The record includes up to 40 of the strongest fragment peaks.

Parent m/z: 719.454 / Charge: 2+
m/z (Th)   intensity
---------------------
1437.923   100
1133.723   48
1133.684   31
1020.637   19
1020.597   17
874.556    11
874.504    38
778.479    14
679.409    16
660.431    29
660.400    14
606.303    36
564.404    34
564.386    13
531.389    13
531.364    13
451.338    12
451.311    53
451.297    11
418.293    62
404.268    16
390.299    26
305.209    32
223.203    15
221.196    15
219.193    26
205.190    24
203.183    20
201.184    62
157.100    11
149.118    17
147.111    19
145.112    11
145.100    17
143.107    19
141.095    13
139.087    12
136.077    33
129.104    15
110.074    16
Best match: (itraq8)-IIVDELK(itraq8)
Reliability: very low, 30%
Close rivals: (itraq8)-ILEVDLK(itraq8), very low, 20%; (itraq8)-LLEDVLK(itraq8), very low, 15%
The fragments do not clearly separate these candidates.
Assignments, assuming the first: 418.293 b1, 451.311 y1, 874.504 b5, 564.404 y2, 305.209 cleaved tag, 390.299 a1, 1020.637 y6, 531.389 b2

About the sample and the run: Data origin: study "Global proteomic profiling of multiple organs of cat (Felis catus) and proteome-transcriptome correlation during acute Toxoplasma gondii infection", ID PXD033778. In terms of species, the sample is from Felis catus. Sample details: time: 7 days post-infection. Protein digestion was performed with trypsin. Tandem mass spectra were obtained on TripleTOF 5600.